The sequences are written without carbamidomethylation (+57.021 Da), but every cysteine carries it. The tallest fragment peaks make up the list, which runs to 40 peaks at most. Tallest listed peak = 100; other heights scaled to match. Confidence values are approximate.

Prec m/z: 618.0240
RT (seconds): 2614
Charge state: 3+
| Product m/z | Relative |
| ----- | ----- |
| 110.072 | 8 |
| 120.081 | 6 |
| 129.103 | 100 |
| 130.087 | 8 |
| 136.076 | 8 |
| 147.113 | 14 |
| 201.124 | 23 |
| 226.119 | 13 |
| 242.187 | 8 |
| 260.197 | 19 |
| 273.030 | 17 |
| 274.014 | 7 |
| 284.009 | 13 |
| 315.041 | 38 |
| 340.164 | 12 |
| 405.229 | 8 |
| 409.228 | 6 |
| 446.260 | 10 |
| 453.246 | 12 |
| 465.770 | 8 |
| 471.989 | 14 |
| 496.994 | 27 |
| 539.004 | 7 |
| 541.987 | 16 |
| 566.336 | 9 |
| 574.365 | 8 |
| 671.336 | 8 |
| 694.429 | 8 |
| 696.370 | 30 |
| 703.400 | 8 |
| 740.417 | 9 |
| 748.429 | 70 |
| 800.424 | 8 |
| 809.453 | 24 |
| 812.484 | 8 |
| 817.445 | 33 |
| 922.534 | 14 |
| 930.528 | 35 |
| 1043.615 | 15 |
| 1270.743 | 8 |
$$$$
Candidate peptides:
- DLKPQNLLINEKGELK, 0.99
Chemical formula: C82H142N22O26; Mass error: +1.9 ppm; Matched intensity: 76%; Cleavages seen: 12 of 15; Source protein: Cyclin-dependent kinase 17 (CDK17, Q00537); Species: Homo sapiens; Precursor neutral mass: 1851.050 Da; Order taken from the database: D1-L2, P4-Q5, G13-E14
Identified fragments:
129.103	y1-H2O
130.087	y1-NH3
147.113	y1
201.124	a2
226.119	internal PQ
242.187	y2-H2O
260.197	y2
340.164	internal PQN
405.229	b7²⁺
409.228	y7²⁺
446.260	y4
453.246	internal PQNL
465.770	y8²⁺
541.987	y14³⁺
566.336	b10-H2O²⁺
574.365	y5
696.370	b6
703.400	y6
748.429	y13²⁺
800.424	y7-NH3
809.453	b7
812.484	y14²⁺
817.445	y7
922.534	b8
930.528	y8
1043.615	y9
1270.743	y11

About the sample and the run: The sample is from Homo sapiens. The digest was prepared with trypsin. Fragment ions were generated by HCD.